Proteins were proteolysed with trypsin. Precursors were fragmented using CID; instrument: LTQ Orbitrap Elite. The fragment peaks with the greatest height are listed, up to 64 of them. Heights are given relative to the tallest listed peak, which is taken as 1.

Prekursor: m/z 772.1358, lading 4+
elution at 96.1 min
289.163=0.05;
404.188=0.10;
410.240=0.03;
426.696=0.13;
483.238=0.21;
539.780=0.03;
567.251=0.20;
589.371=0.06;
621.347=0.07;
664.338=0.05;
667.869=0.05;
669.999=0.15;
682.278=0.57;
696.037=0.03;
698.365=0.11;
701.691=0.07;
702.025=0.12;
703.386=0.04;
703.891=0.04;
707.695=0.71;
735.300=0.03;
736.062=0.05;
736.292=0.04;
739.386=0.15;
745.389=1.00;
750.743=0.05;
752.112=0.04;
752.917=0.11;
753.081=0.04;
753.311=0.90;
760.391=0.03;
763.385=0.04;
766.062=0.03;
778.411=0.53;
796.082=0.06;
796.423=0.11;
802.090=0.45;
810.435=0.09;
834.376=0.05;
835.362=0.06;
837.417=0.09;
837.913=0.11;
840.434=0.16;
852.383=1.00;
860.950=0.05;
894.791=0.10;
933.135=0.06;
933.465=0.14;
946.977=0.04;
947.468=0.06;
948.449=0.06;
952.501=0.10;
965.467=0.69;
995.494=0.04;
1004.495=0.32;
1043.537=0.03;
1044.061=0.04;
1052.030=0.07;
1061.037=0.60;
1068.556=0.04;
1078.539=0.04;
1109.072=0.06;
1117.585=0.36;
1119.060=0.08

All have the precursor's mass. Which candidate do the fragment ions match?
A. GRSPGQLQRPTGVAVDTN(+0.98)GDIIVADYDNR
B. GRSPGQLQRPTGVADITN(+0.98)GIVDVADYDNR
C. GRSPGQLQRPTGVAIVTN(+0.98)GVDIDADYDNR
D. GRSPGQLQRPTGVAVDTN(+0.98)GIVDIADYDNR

Answer: A
Compare the matched b and y ions: 27 for A, 16 for B, 12 for C and 16 for D.

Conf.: good
Peaks accounted for:
289.163 y2
404.188 y3
426.696 y7++
483.238 y8++
539.780 y9++
567.251 y4
667.869 b13++
669.999 b20+++
682.278 y5
703.386 b14++
703.891 b14++ isotope
707.695 b21+++
735.300 y6-H2O
736.292 y6-NH3
745.389 b22+++
752.917 b15++
753.311 y6
778.411 b23+++
802.090 b24+++
810.435 b16++
834.376 y7-H2O
835.362 y7-NH3
840.434 b25+++
852.383 y7
860.950 b17++
894.791 b26+++
933.135 b27+++
933.465 b27+++ isotope
946.977 b19++
948.449 y8-NH3
965.467 y8
995.494 b20-H2O++
1004.495 b20++
1052.030 b21-H2O++
1061.037 b21++
1109.072 b22-NH3++
1117.585 b22++